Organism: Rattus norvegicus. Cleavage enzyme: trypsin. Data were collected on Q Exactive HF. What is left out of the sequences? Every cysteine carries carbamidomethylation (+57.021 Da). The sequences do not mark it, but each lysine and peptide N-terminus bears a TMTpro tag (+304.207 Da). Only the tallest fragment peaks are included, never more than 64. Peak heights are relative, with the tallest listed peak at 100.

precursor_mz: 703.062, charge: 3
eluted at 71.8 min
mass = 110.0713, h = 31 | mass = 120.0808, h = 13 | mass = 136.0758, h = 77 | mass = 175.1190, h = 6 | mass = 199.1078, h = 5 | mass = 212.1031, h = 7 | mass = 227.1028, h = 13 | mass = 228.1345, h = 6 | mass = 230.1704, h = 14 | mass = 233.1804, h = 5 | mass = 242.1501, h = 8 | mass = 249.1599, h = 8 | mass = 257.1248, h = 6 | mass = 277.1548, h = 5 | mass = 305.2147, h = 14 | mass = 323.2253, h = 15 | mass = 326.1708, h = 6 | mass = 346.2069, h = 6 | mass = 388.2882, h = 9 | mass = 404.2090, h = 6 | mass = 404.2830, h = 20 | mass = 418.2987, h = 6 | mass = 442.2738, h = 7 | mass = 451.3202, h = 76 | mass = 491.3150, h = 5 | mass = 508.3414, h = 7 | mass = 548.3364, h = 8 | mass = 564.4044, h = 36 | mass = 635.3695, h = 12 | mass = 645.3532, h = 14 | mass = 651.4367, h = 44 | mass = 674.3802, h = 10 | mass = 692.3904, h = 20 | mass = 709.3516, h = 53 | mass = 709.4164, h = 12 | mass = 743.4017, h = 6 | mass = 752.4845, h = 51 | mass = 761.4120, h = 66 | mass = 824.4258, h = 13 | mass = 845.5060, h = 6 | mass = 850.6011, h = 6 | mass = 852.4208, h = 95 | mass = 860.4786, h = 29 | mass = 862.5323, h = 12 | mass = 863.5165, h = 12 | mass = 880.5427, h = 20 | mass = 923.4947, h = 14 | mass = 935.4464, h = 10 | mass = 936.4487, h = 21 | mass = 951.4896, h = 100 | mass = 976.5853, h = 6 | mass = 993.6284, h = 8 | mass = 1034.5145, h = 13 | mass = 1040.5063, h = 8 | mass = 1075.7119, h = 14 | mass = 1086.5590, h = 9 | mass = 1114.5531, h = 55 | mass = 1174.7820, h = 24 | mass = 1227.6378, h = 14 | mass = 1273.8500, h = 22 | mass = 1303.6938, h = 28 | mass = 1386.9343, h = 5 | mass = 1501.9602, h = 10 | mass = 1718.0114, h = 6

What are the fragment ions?
y1 = 451.3202; y2 = 564.4044; y3 = 651.4367; y4 = 752.4845; y5 = 880.5427; y6 = 993.6284; b1 = 404.2830; b2 = 491.3150; b3 = 548.3364; b4 = 635.3695; b5 = 692.3904; b6 = 852.4208; b7 = 951.4896; b8 = 1114.5531; b9 = 1227.6378; y5-H2O = 862.5323; y5-NH3 = 863.5165; b5-H2O = 674.3802; a6 = 824.4258; a7 = 923.4947; a8 = 1086.5590; internal LQ = 242.1501; internal YL-CO = 249.1599; internal YL = 277.1548; imm(Y) = 136.0758; tag ion = 305.2147

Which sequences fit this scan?
VSGSGCVYLQTSLK
Confidence: 99%
Lower-ranked matches: -

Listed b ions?
b1, b2, b3, b4, b5, b6, b7, b8 and b9.